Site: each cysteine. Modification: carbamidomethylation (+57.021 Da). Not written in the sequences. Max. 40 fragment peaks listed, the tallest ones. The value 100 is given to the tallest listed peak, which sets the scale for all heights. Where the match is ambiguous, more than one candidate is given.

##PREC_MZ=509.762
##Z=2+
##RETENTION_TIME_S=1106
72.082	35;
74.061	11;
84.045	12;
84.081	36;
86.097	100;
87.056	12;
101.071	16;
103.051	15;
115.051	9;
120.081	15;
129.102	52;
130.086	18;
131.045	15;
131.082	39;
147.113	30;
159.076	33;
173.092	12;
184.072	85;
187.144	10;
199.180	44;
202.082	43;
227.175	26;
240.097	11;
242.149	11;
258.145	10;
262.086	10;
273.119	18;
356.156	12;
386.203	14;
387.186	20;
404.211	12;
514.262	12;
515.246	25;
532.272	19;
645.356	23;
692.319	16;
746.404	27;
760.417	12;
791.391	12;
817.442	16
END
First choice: (carb)-SAATLQQEK (very high, 99%)
Mods: carbamylation on the N-terminus | Monoisotopic mass: 1017.5091 Da | Bond coverage: 7 of 8 | Protein: Fibulin-1 (FBLN1, P23142) | Protein positions: 563-571 | Species: Homo sapiens
Peak labels:
74.06,imm T
84.05,imm E-H2O
84.08,imm K-NH3
86.10,imm L/I
101.07,imm Q
103.05,a(1)
129.10,y(1)-H2O
130.09,y(1)-NH3
131.05,b(1)
147.11,y(1)
173.09,internal AT
184.07,b(2)-H2O
202.08,b(2)
242.15,internal LQ
258.15,y(2)-H2O
273.12,b(3)
356.16,b(4)-H2O
386.20,y(3)-H2O
387.19,y(3)-NH3
404.21,y(3)
514.26,y(4)-H2O
515.25,y(4)-NH3
532.27,y(4)
645.36,y(5)
746.40,y(6)
817.44,y(7)

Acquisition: Taxon: Homo sapiens. Experimental condition: material: lung tissue; clinical group: lung squamous cell carcinoma tumor; method: label-free LC-MS/MS, Q Exactive, basic reversed-phase fractionation; fraction: bRPLC fraction 10. Peptides were produced with trypsin as the protease. The data were collected using HCD fragmentation.